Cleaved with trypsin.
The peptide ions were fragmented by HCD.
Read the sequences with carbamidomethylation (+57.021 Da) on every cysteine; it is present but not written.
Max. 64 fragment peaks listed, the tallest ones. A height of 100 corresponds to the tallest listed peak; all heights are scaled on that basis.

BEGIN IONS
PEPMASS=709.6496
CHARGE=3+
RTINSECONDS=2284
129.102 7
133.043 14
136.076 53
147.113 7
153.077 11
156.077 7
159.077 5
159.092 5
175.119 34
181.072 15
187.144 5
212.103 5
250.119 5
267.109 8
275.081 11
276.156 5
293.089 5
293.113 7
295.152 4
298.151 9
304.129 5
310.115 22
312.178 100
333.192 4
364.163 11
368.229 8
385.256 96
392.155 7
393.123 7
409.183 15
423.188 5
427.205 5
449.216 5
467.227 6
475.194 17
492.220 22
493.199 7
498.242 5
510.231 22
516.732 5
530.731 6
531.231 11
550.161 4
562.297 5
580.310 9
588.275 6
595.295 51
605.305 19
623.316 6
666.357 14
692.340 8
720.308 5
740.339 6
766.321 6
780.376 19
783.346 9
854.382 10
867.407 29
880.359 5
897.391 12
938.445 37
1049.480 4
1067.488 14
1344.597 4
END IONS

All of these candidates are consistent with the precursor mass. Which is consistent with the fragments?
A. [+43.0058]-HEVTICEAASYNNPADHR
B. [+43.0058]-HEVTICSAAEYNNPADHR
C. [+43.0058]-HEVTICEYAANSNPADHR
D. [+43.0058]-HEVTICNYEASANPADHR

Answer: D
Tally of matched b and y ions: 14 for A, 13 for B, 13 for C and 19 for D.

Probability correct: 0.99
Peaks accounted for: Imm-C(cam) 133.043, Imm-Y 136.076, a1 153.077, int. AS 159.077, y1 175.119, b1 181.072, int. NP 212.103, int. CN 275.081, int. YE 293.113, y2-NH3 295.152, y5²⁺ 298.151, b2 310.115, y2 312.178, b3 409.183, y3 427.205, b4-H2O 492.220, y4 498.242, b4 510.231, b8²⁺ 530.731, y5 595.295, b5-H2O 605.305, b5 623.316, y7 780.376, b6 783.346, y8 867.407, b7-NH3 880.359, b7 897.391, y9 938.445, y10-H2O 1049.480, y10 1067.488, y12 1344.597